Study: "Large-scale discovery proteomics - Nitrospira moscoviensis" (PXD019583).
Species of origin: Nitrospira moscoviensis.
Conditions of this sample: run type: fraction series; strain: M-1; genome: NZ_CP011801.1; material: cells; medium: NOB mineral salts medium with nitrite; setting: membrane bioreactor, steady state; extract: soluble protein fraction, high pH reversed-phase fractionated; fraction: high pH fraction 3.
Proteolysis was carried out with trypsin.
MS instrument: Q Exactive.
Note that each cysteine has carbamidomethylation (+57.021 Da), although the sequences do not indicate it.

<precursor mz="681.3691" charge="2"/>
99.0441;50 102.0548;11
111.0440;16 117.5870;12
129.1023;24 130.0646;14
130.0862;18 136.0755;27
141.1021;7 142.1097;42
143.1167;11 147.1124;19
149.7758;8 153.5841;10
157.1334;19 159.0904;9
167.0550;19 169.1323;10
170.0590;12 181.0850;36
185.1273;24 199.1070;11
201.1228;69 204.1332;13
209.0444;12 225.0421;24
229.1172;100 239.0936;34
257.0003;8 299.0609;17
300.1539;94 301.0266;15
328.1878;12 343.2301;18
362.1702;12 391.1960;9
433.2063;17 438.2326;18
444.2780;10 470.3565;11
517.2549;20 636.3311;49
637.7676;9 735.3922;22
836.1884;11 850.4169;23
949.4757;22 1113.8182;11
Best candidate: DLALVDVPTYAGK (prob. 99%)
Modifications: none | Elemental formula: C62H100N14O20 | Theoretical neutral mass: 1360.7238 Da | Cleavages seen: 6 of 12 | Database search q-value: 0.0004 | Taxon: Nitrospira moscoviensis | Precursor neutral mass: 1360.724 Da | Residues whose order the peaks leave open: D1-L2, L4-V7, P8-T9, Y10-A11
Annotation: 147.1124 y1; 204.1332 y2; 438.2326 y4; 636.3311 y6; 229.1172 b2; 300.1539 b3; 129.1023 y1-H2O; 130.0862 y1-NH3; 201.1228 a2; 157.1334 internal-LA-CO; 185.1273 internal-LA; 199.1070 internal-PT; 328.1878 internal-LVD; 362.1702 internal-PTY; 433.2063 internal-PTYA; 136.0755 Imm-Y